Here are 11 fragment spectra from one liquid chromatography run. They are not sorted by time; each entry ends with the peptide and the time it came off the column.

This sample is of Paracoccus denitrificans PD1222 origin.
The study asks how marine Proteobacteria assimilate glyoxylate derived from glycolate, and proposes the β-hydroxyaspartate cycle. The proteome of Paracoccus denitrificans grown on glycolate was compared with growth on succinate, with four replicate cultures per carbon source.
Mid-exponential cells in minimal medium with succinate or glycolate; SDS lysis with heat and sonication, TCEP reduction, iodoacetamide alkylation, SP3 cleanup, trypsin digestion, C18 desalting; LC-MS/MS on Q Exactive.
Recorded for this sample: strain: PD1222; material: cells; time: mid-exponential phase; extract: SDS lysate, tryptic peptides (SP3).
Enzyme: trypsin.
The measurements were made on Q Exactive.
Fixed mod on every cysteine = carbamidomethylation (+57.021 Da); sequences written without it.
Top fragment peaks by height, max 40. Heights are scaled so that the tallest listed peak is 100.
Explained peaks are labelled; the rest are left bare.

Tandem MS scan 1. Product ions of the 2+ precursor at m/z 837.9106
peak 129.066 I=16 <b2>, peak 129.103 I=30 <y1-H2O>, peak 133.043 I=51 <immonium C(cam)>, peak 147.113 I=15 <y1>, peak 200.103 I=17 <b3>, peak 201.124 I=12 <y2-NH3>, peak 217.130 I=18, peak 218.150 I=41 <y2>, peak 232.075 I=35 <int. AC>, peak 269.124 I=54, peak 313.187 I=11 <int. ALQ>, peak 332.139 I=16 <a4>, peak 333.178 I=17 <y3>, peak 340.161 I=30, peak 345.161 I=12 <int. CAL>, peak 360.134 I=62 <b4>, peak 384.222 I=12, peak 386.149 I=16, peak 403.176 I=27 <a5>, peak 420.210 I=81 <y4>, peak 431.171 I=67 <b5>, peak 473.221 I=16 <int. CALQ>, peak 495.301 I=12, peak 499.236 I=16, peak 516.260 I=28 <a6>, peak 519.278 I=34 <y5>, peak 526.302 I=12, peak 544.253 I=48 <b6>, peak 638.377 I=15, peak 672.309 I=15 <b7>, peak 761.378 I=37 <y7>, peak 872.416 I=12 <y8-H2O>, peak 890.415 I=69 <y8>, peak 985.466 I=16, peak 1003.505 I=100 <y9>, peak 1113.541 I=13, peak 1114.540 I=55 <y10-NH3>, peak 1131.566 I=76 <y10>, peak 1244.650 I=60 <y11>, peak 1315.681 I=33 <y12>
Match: AGACALQIENQVSDAK (prob. 0.99)
Elution time: 48.7 minutes

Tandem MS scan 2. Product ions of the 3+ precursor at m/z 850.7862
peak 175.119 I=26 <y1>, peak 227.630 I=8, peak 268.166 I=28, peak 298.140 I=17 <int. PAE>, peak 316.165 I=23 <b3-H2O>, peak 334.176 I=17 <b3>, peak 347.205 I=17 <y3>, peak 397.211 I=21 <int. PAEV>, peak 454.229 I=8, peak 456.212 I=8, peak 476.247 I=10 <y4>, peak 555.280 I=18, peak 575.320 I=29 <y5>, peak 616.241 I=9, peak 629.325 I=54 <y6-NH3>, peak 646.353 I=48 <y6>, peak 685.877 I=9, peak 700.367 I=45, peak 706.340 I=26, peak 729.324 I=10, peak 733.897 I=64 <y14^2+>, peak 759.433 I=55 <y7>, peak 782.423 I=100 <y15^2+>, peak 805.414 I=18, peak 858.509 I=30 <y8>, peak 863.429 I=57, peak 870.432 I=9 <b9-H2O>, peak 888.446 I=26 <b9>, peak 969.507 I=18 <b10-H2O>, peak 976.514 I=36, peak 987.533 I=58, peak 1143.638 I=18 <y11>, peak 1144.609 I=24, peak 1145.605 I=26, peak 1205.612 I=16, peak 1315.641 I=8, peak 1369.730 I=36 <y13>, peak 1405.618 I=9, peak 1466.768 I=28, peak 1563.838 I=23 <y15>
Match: VSFVTGPAEVPPPEGVEVIAVETAR (prob. 0.99)
Looks chimeric with: GDPASGMIFEVDANPALYAPEEVR (3+, m/z 850.07): 616.241: b7 | 700.367: y6 | 729.324: b8 | 863.429: y7 | 976.514: y8
Elution time: 106.7 minutes

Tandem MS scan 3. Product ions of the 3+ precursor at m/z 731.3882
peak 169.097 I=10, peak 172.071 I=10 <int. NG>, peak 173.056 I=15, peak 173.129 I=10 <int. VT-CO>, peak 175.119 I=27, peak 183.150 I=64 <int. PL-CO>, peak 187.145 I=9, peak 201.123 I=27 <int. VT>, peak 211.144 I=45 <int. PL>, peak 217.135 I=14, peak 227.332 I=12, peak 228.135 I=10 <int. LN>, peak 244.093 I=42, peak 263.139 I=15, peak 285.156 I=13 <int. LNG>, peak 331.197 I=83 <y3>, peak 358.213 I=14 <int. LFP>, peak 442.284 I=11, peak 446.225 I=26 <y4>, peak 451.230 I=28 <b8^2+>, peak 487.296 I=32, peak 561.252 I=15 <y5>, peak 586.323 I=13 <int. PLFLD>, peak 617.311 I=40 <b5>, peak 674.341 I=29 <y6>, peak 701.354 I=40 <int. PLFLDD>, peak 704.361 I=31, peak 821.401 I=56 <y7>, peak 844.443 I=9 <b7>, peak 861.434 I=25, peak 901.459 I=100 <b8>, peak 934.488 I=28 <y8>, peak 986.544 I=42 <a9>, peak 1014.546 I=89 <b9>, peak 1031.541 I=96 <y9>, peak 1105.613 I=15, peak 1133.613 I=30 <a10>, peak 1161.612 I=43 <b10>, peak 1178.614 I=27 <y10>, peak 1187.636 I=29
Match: RVTEMLNGLFPLFLDDPSK (prob. 0.99)
Elution time: 125.9 minutes

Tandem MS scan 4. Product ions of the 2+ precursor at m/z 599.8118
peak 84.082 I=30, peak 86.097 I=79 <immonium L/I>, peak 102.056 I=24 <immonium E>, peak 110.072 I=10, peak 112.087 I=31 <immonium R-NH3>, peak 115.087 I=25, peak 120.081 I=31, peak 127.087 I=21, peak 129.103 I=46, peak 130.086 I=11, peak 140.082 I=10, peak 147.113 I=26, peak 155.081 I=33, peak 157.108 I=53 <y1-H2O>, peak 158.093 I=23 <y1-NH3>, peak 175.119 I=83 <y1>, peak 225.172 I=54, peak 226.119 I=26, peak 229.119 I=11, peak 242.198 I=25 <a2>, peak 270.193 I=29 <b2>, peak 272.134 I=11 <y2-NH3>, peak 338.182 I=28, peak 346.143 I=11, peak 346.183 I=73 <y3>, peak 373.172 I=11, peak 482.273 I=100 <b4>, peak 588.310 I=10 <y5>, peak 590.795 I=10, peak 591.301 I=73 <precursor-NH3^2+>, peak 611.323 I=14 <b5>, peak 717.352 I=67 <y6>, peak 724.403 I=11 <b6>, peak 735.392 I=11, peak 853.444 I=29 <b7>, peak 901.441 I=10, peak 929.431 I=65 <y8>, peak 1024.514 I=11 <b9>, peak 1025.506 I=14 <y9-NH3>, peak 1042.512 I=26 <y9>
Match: RIPDEIEGNR (prob. 0.99)
Elution time: 22.4 minutes

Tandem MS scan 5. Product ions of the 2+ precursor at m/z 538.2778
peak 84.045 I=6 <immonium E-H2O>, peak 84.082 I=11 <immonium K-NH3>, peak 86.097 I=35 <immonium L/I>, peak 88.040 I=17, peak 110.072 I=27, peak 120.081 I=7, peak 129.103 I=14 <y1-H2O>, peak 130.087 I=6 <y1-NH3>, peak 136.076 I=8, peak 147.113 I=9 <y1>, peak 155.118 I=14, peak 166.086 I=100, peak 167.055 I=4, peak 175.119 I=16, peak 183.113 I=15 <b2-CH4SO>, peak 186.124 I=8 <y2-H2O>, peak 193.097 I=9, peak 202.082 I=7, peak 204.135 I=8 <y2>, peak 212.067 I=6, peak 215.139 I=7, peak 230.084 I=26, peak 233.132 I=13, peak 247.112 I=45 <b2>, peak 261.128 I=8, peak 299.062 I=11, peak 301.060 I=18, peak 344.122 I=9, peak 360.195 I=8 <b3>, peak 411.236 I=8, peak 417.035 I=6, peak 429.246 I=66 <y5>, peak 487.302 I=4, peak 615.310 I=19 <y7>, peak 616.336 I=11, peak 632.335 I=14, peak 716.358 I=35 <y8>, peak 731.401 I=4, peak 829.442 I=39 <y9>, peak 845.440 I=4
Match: VM(ox)LTGEPGAGK (prob. 0.99)
Elution time: 27.6 minutes

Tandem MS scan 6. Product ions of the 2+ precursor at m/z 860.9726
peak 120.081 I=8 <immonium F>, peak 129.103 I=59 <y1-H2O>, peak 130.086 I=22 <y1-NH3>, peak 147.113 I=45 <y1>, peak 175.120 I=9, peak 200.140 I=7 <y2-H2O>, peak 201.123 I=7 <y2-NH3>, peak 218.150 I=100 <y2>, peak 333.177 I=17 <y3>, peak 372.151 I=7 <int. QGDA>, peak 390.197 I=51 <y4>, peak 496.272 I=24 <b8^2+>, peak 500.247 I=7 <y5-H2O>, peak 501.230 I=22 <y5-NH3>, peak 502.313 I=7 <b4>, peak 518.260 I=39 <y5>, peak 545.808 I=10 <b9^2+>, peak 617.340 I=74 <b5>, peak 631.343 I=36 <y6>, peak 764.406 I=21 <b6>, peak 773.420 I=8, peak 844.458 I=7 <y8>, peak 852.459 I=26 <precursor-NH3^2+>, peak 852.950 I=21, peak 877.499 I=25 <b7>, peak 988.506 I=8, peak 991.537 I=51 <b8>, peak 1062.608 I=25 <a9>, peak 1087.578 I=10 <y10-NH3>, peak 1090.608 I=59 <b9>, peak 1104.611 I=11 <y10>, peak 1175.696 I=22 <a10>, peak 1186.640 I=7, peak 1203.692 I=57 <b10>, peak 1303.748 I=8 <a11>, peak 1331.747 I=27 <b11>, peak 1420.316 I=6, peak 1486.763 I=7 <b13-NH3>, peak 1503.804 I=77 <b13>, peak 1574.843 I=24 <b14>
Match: RVVFDFINVIQGDAK (prob. 0.99)
Elution time: 100.7 minutes

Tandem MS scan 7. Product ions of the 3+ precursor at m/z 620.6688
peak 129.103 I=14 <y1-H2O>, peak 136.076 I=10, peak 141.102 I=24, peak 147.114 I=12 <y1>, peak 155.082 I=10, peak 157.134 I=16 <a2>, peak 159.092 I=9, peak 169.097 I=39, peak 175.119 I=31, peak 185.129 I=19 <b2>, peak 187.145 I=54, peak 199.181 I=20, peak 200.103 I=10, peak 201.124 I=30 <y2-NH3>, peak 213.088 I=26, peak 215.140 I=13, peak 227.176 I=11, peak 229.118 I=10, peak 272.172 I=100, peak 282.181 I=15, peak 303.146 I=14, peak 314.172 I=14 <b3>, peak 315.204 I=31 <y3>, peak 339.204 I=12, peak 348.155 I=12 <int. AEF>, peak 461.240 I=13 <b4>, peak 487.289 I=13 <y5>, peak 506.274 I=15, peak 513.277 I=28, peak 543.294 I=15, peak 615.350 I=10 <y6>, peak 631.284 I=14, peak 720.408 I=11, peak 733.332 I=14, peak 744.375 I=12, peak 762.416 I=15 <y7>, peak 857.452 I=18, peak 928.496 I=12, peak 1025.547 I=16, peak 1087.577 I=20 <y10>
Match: LAEFLAQPDLFQTAPAK (prob. 0.99)
Elution time: 98.4 minutes

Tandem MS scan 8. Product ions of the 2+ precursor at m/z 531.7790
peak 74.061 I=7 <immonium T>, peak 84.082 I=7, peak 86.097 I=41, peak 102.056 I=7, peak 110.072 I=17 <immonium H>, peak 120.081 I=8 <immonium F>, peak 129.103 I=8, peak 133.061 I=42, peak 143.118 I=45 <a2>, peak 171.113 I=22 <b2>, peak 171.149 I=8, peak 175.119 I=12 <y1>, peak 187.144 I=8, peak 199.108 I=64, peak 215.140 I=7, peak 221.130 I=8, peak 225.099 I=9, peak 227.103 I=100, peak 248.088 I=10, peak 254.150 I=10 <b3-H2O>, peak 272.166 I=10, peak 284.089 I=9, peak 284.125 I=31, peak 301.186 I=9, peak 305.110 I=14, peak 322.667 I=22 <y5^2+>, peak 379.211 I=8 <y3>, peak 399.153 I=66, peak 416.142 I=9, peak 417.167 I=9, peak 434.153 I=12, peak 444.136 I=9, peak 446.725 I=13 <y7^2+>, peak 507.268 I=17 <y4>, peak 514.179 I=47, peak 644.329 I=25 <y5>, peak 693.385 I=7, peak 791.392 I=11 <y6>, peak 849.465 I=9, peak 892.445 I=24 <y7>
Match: AVTFHQFGR (prob. 0.99)
Elution time: 32.9 minutes

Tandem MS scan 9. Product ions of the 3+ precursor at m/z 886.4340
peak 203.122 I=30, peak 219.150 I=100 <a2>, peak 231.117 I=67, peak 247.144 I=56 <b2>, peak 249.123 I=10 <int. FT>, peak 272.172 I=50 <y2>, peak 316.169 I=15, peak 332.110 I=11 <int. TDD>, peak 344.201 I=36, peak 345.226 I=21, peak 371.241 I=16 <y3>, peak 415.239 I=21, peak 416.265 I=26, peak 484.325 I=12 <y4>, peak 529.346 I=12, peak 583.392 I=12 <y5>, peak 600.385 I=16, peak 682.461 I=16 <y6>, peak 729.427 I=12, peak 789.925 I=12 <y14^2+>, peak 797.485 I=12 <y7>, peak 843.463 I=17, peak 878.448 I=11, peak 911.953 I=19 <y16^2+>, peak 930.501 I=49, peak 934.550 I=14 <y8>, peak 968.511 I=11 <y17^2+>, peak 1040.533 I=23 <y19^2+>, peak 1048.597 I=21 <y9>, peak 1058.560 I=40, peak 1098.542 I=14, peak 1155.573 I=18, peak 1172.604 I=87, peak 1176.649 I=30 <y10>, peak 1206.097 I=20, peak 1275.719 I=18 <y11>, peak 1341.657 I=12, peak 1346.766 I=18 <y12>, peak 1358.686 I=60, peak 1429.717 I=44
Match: VFTDDGSLDETMAVQNHDVVLVPR (prob. 0.99)
Looks chimeric with: VMIAWNQSNEALAAVR (2+, m/z 886.96): 231.117: b2 | 344.201: b3 | 345.226: y3 | 415.239: b4 | 416.265: y4 | 529.346: y5 | 600.385: y6 | 729.427: y7 | 930.501: y9 | 1058.560: y10 | 1172.604: y11 | 1358.686: y12 | 1429.717: y13
Elution time: 83.2 minutes

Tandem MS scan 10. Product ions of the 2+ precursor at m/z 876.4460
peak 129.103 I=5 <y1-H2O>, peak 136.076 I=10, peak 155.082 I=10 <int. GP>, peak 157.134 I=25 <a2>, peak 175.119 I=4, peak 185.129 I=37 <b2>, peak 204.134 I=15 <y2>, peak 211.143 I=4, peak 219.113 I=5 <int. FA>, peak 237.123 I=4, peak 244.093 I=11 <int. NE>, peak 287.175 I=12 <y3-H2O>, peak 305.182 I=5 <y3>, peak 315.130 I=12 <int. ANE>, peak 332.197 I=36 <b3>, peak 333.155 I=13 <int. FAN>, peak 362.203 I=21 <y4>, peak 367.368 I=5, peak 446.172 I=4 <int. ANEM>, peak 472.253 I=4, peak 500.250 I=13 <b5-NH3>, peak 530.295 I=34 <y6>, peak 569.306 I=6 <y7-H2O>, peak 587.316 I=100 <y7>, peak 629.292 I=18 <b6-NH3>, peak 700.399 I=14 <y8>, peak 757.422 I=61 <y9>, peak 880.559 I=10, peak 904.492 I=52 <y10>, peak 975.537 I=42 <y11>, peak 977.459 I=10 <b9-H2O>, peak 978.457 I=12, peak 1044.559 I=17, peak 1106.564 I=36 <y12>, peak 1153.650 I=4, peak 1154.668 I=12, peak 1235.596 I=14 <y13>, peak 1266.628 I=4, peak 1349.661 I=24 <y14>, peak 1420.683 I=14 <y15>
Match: ALFANEMAFGIGPAGTGK (prob. 0.99)
Elution time: 94.3 minutes

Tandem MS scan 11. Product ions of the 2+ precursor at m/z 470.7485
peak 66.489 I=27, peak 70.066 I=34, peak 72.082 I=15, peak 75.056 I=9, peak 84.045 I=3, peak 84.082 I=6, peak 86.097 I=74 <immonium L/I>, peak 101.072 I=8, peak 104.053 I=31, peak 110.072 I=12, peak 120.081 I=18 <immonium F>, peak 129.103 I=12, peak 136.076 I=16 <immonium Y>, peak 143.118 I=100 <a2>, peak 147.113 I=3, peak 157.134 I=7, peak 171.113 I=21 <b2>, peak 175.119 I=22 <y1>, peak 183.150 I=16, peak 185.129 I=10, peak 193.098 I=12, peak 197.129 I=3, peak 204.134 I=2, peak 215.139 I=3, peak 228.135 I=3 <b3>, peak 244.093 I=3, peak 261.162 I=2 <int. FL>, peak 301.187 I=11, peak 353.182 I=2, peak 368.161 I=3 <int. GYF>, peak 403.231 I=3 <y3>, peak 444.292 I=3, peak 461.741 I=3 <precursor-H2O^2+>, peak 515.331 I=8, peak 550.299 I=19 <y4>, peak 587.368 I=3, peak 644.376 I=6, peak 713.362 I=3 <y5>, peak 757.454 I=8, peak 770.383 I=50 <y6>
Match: GIGYFLDR (prob. 0.99)
Elution time: 66.9 minutes